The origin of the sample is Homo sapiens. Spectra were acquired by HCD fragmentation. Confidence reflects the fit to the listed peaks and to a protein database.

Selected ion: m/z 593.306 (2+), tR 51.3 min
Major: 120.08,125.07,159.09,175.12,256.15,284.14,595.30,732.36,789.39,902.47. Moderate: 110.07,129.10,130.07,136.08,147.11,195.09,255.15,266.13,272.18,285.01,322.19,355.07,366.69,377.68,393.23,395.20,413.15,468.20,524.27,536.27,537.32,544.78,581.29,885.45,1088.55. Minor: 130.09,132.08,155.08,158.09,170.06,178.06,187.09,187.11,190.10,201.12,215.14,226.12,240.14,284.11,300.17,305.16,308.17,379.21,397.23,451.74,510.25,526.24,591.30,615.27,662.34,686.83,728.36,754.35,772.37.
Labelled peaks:
  175.12 y1 +R
  322.19 y2 +F
  393.23 y3 +A
  524.27 y4 +M
  595.30 y5 +A
  732.36 y6 +H
  366.69 y6++
  789.39 y7 +G
  395.20 y7++
  902.47 y8 +L
  451.74 y8++
  1088.55 y9 +W
  544.78 y9++
  284.14 b2 +PW
  397.23 b3 +L
  591.30 b5 +GH
  662.34 b6 +A
  158.09 y1-NH3
  305.16 y2-NH3
  772.37 y7-NH3
  885.45 y8-NH3
  536.27 y9-NH3++
  379.21 b3-H2O
  256.15 a2
  195.09 int GH
  266.13 int GHA
  272.18 int WL-CO
  300.17 int WL
  308.17 int LGH
  110.07 Imm-H
  120.08 Imm-F
  159.09 Imm-W
Proposed peptides:
- PWLGHAMAFR (99%)
Mods: none
Molecular formula: C56H80N16O11S
Bond coverage: 9 of 9
Neutral mass: 1184.597 Da
Residues whose order the peaks leave open: none